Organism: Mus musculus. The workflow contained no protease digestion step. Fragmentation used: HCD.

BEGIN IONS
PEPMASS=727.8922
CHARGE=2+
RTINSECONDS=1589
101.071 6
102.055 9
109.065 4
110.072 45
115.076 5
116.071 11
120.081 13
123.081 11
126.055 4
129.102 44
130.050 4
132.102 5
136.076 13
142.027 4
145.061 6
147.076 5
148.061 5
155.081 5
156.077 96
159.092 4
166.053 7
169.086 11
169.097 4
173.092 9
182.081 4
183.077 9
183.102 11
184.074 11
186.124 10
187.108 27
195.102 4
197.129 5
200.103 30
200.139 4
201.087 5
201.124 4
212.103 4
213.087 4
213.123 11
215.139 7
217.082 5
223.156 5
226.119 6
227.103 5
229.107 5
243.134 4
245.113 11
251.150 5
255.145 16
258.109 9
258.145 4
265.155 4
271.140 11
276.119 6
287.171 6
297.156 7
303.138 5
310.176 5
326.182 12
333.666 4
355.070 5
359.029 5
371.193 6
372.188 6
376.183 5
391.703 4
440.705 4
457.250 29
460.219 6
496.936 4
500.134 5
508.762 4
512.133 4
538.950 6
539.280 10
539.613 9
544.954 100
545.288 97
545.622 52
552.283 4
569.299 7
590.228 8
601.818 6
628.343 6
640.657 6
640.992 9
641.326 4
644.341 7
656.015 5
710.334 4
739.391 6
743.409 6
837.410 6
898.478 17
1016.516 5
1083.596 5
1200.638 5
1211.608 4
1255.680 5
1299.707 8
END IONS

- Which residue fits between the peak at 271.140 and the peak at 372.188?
  Taking the difference yields 101.048, in agreement with threonine (T), residue mass 101.048.

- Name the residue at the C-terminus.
  H, histidine.

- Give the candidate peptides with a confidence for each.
  AQATGKPAQYIAVH
Probability: 0.99

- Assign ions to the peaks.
  101.07 is Imm-Q | 110.07 is Imm-H | 136.08 is Imm-Y | 156.08 is y1 | 183.08 is b2-NH3 | 200.10 is b2 | 255.15 is y2 | 271.14 is b3 | 287.17 is internal TGK | 297.16 is internal PAQ | 326.18 is y3 | 372.19 is b4 | 460.22 is internal PAQY | 508.76 is b10++ | 628.34 is y12++ | 644.34 is internal PAQYIA | 898.48 is y8 | 1016.52 is b10 | 1083.60 is y10 | 1200.64 is b12 | 1255.68 is y12 | 1299.71 is b13

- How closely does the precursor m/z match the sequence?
  Theory gives m/z 727.8912; the error is then +1.4 ppm.